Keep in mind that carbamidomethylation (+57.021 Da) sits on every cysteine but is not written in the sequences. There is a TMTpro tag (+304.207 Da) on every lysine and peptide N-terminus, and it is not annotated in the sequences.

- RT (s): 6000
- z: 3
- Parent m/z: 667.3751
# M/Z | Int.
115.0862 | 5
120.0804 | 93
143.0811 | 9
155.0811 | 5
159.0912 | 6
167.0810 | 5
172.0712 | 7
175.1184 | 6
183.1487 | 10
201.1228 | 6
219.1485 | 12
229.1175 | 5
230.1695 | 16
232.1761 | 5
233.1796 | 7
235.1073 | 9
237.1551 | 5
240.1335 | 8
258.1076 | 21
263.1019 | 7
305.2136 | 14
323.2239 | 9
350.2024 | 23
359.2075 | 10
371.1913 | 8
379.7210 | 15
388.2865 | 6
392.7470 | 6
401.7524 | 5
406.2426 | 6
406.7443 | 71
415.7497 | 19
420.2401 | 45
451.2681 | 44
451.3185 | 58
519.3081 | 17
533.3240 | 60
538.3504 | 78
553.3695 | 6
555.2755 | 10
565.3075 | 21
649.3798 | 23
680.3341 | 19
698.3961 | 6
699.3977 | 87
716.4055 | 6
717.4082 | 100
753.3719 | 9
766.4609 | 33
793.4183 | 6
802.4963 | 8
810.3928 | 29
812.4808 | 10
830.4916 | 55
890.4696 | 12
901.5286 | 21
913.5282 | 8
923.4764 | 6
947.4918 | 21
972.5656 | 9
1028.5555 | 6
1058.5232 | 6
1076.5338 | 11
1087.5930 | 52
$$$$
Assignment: DLPSLAADFVESK - 99%
PTMs: only the fixed ones
Chemical formula: C78[13C]14H148N16[15N]4O28
Error: -4.4 ppm
Matched intensity: 63%
Bond coverage: 10 of 12
Taxon: Homo sapiens
Cleavage: one end was not made by the enzyme
Order not fixed by the main ion series: P3-S4, V10-E11
Peak labels:
b4	717.4082
Imm-F	120.0804
b4-18	699.3977
y2	538.3504
b2	533.3240
y1	451.3185
b5	830.4916
b8	1087.5930
b1	420.2401
y4	766.4609
y3-18	649.3798
b6	901.5286
int. AAD	258.1076
tag ion	305.2136
int. PSLAAD	555.2755
b5-18	812.4808
int. AA	143.0811
int. DF-28	235.1073
b7	972.5656
int. LAAD	371.1913
a5	802.4963
y5	913.5282
int. DF	263.1019
int. SL	201.1228
y6	1028.5555
int. VE	229.1175
int. AA-28	115.0862

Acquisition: The sample material stems from Homo sapiens. Peptides were generated by digestion with trypsin. Precursors were fragmented using HCD; instrument: Orbitrap Exploris 480.